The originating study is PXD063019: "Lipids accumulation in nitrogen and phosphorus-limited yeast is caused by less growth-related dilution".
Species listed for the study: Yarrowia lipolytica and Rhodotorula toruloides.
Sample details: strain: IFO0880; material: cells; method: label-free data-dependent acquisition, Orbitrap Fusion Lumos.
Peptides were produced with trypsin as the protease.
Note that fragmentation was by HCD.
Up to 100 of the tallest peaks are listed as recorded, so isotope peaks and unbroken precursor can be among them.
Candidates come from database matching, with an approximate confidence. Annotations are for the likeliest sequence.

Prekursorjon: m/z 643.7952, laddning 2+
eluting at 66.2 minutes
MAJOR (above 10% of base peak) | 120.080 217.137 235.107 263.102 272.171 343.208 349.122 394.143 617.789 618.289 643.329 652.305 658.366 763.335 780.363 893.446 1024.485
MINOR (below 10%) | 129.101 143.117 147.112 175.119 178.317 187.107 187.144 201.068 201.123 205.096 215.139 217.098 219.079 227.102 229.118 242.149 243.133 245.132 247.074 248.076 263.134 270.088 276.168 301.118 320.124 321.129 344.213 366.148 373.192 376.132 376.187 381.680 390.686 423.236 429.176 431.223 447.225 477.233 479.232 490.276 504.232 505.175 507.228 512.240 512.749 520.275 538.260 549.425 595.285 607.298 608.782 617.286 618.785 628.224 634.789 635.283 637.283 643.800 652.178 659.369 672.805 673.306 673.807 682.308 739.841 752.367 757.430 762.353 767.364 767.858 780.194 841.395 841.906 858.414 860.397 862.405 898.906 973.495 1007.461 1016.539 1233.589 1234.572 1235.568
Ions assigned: [(175.119, "y1"), (276.168, "y2"), (423.236, "y3"), (538.260, "y4"), (595.285, "y5"), (652.305, "y6"), (780.363, "y7"), (390.686, "y7²⁺"), (893.446, "y8"), (447.225, "y8²⁺"), (1024.485, "y9"), (512.749, "y9²⁺"), (263.102, "b2"), (394.143, "b3"), (507.228, "b4"), (635.283, "b5"), (762.353, "y7-H2O"), (763.335, "y7-NH3"), (381.680, "y7-H2O²⁺"), (1007.461, "y9-NH3"), (504.232, "y9-NH3²⁺"), (376.132, "b3-H2O"), (235.107, "a2"), (366.148, "a3"), (479.232, "a4"), (634.789, "p-H2O²⁺"), (643.800, "p²⁺"), (217.137, "int. MI-CO"), (242.149, "int. IQ"), (245.132, "int. MI"), (320.124, "int. GDF"), (373.192, "int. MIQ"), (120.080, "immonium F")]
Candidates:
  N[Deamidated]FMIQGGDFTR [0.99]
Formula: C56H83N15O18S; Theoretical neutral mass: 1285.5761 Da; Error: -0.2 ppm; Intensity explained: 65%; Backbone bonds with an ion: 9 of 10; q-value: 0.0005